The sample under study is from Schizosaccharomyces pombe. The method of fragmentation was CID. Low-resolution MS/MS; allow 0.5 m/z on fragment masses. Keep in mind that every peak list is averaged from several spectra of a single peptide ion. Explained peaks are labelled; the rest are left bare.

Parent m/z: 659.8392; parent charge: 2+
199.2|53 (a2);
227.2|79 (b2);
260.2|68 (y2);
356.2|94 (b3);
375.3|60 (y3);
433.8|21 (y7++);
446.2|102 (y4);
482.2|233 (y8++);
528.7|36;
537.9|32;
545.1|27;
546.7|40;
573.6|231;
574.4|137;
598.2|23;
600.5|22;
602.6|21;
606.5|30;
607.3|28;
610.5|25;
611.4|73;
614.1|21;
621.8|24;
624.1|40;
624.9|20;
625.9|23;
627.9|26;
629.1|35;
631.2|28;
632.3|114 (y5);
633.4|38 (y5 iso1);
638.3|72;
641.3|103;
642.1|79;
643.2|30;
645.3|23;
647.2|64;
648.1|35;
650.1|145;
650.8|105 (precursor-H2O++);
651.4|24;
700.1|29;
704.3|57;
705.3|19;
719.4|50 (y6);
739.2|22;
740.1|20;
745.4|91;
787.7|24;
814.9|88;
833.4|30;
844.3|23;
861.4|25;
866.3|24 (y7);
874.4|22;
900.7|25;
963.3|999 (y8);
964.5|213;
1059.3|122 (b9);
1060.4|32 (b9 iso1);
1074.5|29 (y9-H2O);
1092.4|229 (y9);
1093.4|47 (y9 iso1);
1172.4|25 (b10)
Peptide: LLEPM[Oxidation]SWADLK
Estimated confidence: 99%
PTMs: oxidation on M5 | Molecular formula: C60H95N13O18S | Explained intensity: 53% | Taxon: Schizosaccharomyces pombe